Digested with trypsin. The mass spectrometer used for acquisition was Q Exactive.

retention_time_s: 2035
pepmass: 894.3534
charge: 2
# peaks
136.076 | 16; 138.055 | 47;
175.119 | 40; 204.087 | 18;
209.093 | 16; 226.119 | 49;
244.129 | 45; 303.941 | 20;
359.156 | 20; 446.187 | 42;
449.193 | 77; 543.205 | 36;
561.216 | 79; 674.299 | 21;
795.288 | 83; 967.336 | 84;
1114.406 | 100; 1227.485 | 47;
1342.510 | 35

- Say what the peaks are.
  175.119 y1 | 449.193 y3 | 795.288 y6 | 967.336 y8 | 1114.406 y9 | 1227.485 y10 | 1342.510 y11 | 446.187 b4 | 561.216 b5 | 674.299 b6 | 543.205 b5-H2O | 244.129 internal DK | 359.156 internal DKD

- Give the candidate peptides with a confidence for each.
  N[+0.9840]SDKDIFGDAC[+57.0215]DNC[+57.0215]R - almost certain, 98%